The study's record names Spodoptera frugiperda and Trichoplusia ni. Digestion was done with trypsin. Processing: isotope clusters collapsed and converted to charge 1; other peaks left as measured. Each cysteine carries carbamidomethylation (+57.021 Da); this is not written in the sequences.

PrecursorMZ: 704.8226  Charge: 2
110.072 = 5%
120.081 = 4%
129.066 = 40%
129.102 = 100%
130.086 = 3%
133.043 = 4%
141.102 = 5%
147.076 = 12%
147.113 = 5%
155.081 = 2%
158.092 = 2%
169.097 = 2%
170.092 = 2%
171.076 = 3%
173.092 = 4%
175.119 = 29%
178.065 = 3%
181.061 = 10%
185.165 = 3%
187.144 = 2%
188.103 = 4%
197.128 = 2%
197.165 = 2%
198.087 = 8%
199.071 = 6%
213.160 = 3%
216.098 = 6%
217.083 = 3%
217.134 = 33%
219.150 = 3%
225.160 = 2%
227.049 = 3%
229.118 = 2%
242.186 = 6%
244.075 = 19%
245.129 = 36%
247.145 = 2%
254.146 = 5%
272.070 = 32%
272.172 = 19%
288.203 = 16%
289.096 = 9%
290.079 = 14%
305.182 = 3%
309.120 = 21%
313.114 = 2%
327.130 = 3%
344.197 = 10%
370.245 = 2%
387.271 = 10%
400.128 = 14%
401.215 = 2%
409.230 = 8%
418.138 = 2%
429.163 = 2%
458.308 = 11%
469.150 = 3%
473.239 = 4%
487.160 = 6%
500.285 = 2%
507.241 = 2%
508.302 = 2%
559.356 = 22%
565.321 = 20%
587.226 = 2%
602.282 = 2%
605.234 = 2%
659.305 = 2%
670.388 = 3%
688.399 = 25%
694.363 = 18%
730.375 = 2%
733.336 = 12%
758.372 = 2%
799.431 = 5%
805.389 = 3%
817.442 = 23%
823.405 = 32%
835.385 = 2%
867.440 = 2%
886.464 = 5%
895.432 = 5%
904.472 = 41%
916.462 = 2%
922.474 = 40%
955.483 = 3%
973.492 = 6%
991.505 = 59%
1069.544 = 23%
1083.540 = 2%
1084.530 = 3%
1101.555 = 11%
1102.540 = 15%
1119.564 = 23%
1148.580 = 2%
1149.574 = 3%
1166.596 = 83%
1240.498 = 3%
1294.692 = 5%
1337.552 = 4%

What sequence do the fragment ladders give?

Precursor m/z 704.8226 at 2+ works out to 1407.631 Da neutral mass.

y series, reading in from the C-terminus, initial value water plus a proton (19.018):
y1 175.119: +156.101 = R
y2 288.203: +113.084 = L/I
y3 387.271: +99.068 = V
y4 458.308: +71.037 = A
y5 559.356: +101.048 = T
y6 688.399: +129.043 = E
y7 817.442: +129.043 = E
y8 904.472: +87.030 = S
y9 991.505: +87.033 = S
y10 1119.564: +128.059 = Q
Step from the last y ion to MH+: 289.07 = a gap (could be C(+57.02) + E, in either order)

Reading from the N-terminal end, the b series starts at a proton (1.007):
b2 290.079: +289.072 = a gap (could be C(+57.02) + E, in either order)
b3 418.138: +128.059 = Q

Reading, N- to C-terminus: [gap 289.072]QSSEETAVLR (unresolved stretches are given as masses). Each L may be isoleucine.

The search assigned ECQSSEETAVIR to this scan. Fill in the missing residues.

Gap 289.072 -> EC(+57.02) (289.073)
The peptide's calculated mass is 1407.630 Da.

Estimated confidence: firm
Identified fragments:
175.119,y1
288.203,y2
387.271,y3
458.308,y4
559.356,y5
688.399,y6
817.442,y7
904.472,y8
991.505,y9
1119.564,y10
290.079,b2
418.138,b3
158.092,y1-NH3
370.245,y3-NH3
670.388,y6-H2O
799.431,y7-H2O
886.464,y8-H2O
973.492,y9-H2O
1101.555,y10-H2O
1102.540,y10-NH3
272.070,b2-H2O
400.128,b3-H2O
487.160,b4-H2O
133.043,C(cam) immonium